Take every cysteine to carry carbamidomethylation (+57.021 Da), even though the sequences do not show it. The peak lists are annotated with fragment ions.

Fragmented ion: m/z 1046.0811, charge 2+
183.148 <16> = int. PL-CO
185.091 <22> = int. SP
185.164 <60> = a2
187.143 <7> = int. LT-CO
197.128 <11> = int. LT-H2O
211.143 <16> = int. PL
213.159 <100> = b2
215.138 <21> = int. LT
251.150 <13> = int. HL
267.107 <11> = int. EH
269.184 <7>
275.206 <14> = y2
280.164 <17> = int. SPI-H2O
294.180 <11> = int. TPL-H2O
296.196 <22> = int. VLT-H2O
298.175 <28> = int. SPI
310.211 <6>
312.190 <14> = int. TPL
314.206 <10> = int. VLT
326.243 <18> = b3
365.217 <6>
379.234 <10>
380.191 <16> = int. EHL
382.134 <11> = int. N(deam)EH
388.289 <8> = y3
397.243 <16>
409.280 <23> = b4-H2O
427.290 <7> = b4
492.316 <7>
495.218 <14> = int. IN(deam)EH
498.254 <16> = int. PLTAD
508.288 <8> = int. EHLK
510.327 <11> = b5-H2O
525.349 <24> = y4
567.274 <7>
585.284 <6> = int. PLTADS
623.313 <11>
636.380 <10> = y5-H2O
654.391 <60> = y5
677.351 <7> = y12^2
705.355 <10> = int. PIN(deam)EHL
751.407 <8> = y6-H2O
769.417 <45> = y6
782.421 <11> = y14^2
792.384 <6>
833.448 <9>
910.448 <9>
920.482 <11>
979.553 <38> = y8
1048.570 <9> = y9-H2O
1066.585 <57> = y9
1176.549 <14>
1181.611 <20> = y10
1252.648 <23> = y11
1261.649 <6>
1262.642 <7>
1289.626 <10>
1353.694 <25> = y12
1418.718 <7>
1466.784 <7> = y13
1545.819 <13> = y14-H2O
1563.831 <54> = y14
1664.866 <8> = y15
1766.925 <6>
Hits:
- IVLTTPLTADSPIN(deam)EHLKK: very high
PTMs: deamidation on N14
Formula: C94H159N23O30
Precursor mass error: -7.0 ppm
Residues the ladder does not order: I1-V2, P12-I13

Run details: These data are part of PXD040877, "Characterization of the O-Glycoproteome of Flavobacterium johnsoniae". Organism(s): Flavobacterium johnsoniae UW101. Sample conditions: strain: UW101; material: soluble fraction; extract: SDS-PAGE gel bands, trypsin digest. Protein cleavage by trypsin. Spectrometer: Orbitrap Fusion Lumos.